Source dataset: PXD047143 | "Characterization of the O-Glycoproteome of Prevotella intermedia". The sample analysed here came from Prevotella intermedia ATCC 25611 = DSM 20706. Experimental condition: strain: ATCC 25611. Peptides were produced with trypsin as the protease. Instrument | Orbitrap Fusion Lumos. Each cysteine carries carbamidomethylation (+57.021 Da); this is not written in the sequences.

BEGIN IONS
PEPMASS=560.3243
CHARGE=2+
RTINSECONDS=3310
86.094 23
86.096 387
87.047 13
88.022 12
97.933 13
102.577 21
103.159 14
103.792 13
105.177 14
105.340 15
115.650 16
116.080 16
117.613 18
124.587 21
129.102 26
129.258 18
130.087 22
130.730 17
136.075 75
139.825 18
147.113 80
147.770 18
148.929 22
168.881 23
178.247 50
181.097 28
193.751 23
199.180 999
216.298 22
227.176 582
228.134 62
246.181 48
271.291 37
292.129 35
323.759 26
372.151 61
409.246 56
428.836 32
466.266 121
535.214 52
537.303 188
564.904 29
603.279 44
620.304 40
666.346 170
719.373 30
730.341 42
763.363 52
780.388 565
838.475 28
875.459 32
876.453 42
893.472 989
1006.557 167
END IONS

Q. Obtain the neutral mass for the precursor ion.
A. From (m/z − 1.00728) × 2 we get 1118.634 Da.

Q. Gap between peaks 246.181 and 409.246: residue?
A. The gap is 163.065, which matches tyrosine (Y), residue mass 163.063.

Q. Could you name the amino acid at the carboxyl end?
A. Lysine, K.

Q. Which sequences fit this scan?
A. LLLNEAGYVK
How sure: 0.99

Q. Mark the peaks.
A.
147.113 → y1 +K
246.181 → y2 +V
409.246 → y3 +Y
466.266 → y4 +G
537.303 → y5 +A
666.346 → y6 +E
780.388 → y7 +N
893.472 → y8 +L
1006.557 → y9 +L
227.176 → b2 +LL
129.102 → y1-18
130.087 → y1-17
763.363 → y7-17
875.459 → y8-18
876.453 → y8-17
199.180 → a2
228.134 → LN internal
292.129 → AGY internal
372.151 → NEAG internal
86.096 → imm. L/I
136.075 → imm. Y

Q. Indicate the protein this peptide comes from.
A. Uncharacterized protein (CTM46_08640, A0A2D3LLM4), residues 110 to 119; the same sequence is also encoded elsewhere (other genes: 9).

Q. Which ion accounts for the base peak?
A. Identity of m/z 199.180: a2 - the first 2 residues (LL), charge 1+, minus CO.

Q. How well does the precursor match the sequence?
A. The calculated m/z equals 560.3241; accordingly, the error equals +0.4 ppm.

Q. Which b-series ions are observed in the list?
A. b2.